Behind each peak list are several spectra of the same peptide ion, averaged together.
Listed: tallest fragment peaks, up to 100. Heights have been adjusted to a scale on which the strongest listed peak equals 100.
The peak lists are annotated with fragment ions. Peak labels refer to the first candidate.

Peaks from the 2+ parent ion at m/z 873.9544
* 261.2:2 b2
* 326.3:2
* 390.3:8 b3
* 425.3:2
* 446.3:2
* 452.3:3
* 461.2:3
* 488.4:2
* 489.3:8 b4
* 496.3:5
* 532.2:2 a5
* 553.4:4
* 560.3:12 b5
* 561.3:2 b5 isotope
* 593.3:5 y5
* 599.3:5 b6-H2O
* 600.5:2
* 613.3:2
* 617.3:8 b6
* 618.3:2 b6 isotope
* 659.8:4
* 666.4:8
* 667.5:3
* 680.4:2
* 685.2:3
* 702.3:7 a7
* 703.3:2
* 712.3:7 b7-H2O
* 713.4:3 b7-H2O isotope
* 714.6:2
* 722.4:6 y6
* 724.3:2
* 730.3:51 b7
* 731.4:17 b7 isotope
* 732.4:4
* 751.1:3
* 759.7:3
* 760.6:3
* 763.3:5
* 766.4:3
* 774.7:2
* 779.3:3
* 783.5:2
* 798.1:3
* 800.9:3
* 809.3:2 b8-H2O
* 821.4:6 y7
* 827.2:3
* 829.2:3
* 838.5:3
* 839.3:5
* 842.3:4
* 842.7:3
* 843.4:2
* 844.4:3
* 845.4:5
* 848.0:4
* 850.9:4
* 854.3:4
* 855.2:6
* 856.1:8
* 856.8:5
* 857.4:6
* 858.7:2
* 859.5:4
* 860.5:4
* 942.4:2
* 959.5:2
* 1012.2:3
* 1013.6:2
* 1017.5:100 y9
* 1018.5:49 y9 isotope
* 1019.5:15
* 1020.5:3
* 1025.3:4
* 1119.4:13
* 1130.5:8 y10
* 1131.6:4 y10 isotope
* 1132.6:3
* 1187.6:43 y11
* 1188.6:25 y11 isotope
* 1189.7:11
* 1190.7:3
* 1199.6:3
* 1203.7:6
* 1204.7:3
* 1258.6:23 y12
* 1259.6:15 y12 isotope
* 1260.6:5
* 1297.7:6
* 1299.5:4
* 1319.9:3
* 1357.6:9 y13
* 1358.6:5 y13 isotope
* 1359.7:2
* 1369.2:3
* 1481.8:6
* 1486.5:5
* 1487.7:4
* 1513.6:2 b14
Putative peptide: M[+15.9949]IEVAGIPVVELMDSK
ID confidence: confident, 99%
Calculated monoisotopic mass: 1745.8943 Da; Explained intensity: 61%; Species: Escherichia coli; Residues the ladder does not order: M1-I2, P8-V9, L12-D14, S15-K16

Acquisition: The sample material stems from Escherichia coli. Precursors were fragmented using CID. Fragment tolerance: 0.5 m/z.